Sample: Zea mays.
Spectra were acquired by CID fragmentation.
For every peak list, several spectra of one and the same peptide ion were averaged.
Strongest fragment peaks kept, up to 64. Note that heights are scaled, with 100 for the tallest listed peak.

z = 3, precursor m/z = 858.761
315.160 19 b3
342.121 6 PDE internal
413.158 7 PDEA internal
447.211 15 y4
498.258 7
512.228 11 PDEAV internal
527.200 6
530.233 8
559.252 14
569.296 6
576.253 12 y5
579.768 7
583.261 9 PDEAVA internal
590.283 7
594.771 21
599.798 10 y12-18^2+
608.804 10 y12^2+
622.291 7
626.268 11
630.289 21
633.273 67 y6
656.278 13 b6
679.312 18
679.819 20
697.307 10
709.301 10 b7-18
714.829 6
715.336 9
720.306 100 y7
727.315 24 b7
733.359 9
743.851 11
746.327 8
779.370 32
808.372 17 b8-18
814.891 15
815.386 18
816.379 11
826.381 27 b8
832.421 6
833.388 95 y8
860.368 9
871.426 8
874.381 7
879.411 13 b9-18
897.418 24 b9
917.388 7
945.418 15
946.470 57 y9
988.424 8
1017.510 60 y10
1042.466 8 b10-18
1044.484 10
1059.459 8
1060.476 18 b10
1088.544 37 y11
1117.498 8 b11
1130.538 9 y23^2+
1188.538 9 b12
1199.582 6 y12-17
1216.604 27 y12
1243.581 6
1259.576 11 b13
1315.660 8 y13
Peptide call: SINPDEAVAYGAAVQAAILSGEGN[Deamidated]QK
Confidence in the match: medium, 70%
Lower-ranked matches: SINPDEAVAYGAAVQAAILSGEGNQ[Deamidated]K [very low, 30%]
Localization is not certain.